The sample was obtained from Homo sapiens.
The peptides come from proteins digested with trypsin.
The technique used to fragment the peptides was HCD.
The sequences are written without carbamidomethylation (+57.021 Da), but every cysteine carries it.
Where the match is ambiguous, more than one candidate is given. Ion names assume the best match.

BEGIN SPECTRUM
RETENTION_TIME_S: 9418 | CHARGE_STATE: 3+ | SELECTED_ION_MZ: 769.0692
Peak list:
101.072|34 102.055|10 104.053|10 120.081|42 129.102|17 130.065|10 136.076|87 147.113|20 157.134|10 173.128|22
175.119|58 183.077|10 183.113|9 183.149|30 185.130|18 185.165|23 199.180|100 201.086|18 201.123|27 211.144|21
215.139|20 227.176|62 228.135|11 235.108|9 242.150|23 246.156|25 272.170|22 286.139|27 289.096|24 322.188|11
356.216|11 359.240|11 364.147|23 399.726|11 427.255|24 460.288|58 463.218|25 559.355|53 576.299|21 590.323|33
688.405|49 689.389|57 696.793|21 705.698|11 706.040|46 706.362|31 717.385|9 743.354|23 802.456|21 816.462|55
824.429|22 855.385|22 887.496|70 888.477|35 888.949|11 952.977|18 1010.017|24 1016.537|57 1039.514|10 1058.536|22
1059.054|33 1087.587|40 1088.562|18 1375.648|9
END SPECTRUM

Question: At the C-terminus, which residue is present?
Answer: It is arginine (R).

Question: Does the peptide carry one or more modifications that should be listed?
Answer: No, none.

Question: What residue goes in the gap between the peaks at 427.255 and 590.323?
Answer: The peaks are 163.068 apart, matching tyrosine (Y) with residue mass 163.063.

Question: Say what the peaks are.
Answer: 101.072: imm(Q), 102.055: imm(E), 136.076: imm(Y), 157.134: int IA-CO, 173.128: int VT-CO, 175.119: y1, 183.077: int EA-H2O, 183.113: int VT-H2O, 185.130: int IA, 199.180: a2, 201.086: int EA, 201.123: int VT, 215.139: int TI, 227.176: b2, 235.108: int AY, 242.150: int IQ, 246.156: y2, 289.096: int QC, 356.216: b3, 359.240: y3, 364.147: int EAY, 399.726: y7-H2O²⁺, 427.255: b4, 460.288: y4, 463.218: int EAYV, 559.355: y5, 590.323: b5, 688.405: y6, 689.389: b6, 743.354: y13-H2O²⁺, 816.462: y7, 887.496: y8, 1016.537: y9, 1087.587: y10, 1375.648: y12

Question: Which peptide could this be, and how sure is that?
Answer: LIEAYVIQCQAEAQEVTIAR - 99%

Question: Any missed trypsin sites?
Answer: None present.